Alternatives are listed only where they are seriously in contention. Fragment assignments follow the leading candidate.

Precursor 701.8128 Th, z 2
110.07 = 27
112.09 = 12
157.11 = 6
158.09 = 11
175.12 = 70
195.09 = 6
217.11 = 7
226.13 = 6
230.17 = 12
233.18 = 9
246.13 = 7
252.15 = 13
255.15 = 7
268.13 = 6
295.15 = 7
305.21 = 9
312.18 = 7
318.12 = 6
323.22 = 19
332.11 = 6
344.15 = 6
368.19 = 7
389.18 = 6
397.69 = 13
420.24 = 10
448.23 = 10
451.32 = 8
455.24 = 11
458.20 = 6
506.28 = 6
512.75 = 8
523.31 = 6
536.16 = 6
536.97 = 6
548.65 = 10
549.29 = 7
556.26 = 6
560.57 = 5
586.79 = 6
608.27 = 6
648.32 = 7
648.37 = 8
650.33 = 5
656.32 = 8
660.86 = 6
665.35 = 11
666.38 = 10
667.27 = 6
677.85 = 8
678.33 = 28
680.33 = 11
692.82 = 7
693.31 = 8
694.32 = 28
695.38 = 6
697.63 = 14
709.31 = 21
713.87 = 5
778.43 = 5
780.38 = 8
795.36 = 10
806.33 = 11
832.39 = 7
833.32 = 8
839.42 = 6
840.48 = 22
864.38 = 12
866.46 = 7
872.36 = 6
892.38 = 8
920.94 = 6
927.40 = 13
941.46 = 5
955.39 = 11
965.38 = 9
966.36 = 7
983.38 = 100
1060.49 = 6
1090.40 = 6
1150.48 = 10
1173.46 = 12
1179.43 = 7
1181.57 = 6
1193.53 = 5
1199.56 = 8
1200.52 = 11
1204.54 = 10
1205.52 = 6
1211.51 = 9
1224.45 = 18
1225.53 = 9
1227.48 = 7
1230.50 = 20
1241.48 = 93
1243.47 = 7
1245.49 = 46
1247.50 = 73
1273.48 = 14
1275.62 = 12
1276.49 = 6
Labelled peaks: 112.09 [imm R-NH3] | 157.11 [y1-H2O] | 158.09 [y1-NH3] | 175.12 [y1] | 305.21 [intact tag] | 318.12 [y2-NH3] | 420.24 [b1] | 448.23 [y3] | 536.16 [internal C(+57.02)NTC(+57.02)] | 692.82 [prec-H2O²⁺] | 694.32 [b3] | 709.31 [y5] | 795.36 [b4] | 806.33 [y6-NH3] | 927.40 [a5] | 955.39 [b5] | 965.38 [y7-H2O] | 966.36 [y7-NH3] | 983.38 [y7]
Peptide call: (+304.21)-DC(+57.02)NTC(+57.02)IC(+57.02)R
Conf.: 90%
PTMs: a TMTpro tag on the N-terminus, carbamidomethylation on C2, carbamidomethylation on C5 and carbamidomethylation on C7 | Monoisotopic mass: 1401.6124 Da | Precursor mass error: -1.0 ppm | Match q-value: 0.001 | Protein: von Willebrand factor (VWF, P04275) | Residues: 366-373 | Observed mass: 1401.611 Da

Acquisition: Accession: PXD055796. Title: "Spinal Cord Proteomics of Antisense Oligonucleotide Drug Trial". Material from Homo sapiens was analysed. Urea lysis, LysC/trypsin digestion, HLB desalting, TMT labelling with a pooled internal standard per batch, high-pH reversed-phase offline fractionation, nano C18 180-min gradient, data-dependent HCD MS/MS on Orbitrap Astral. Experimental condition: run type: fraction series; material: spinal cord tissue; extract: high-pH reversed-phase peptide fraction; fraction: 43. The proteins underwent trypsin digestion. Instrument: Orbitrap Astral, HCD.